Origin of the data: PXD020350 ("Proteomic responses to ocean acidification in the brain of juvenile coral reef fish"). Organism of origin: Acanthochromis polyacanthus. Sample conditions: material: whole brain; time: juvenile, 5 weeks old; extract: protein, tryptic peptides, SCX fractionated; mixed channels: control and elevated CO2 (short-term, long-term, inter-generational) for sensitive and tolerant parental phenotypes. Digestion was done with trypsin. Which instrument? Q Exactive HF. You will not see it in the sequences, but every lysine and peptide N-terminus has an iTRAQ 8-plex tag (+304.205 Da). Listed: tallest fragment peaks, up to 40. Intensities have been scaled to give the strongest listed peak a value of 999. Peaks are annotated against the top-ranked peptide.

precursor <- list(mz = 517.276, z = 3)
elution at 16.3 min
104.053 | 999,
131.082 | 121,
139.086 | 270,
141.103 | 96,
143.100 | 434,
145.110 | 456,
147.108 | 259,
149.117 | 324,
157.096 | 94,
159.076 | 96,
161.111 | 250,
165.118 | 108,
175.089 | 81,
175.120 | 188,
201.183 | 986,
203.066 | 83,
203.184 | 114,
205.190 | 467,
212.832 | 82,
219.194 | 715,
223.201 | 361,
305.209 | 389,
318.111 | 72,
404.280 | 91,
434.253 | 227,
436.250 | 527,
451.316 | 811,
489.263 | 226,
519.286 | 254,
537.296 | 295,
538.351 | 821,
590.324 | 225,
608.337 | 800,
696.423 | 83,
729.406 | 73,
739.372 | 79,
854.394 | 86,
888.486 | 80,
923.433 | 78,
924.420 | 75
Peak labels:
| m/z | ion |
|---|---|
| 451.316 | y1 |
| 538.351 | y2 |
| 696.423 | y4 |
| 436.250 | b1 |
| 537.296 | b2 |
| 608.337 | b3 |
| 739.372 | b4 |
| 854.394 | b5 |
| 519.286 | b2-H2O |
| 590.324 | b3-H2O |
| 923.433 | b6-H2O |
| 131.082 | int SA-CO |
| 159.076 | int SA |
| 203.066 | int DS |
| 318.111 | int AMD |
| 104.053 | M immonium |
| 305.209 | whole tag |
Leading candidate: MTAMDSASK [almost certain, 99%]
Mods: only the fixed ones
Elemental formula: C50[13C]14H112N16[15N]2O21S2
Share of listed intensity explained: 49%
Protein: ATP synthase subunit gamma (A0A3Q1FEA9)
Protein positions: 250-258
Taxon: Acanthochromis polyacanthus
Observed mass: 1548.806 Da
Stretches of unproven order: S6-A7